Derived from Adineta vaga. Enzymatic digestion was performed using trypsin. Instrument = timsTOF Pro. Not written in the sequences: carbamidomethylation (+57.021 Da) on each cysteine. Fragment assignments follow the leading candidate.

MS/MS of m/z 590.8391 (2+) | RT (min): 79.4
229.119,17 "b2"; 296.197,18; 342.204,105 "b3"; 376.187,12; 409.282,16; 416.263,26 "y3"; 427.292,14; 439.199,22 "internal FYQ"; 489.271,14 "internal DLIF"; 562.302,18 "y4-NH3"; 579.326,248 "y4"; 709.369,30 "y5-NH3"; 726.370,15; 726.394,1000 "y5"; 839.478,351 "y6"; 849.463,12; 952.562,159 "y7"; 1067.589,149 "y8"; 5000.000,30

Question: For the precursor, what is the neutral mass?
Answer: From (m/z − 1.00728) × 2 we get 1179.664 Da.

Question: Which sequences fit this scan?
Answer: LDLIFYQLR
Assignment confidence: almost certain, 99%

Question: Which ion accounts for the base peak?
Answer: For m/z 726.394, the assignment is y5: the last 5 residues (FYQLR), charge 1+.

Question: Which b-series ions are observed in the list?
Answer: b2 and b3.

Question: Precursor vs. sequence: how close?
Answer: The expected m/z is 590.8399, making the error -1.3 ppm.

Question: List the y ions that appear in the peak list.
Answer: y3, y4, y5, y6, y7 and y8.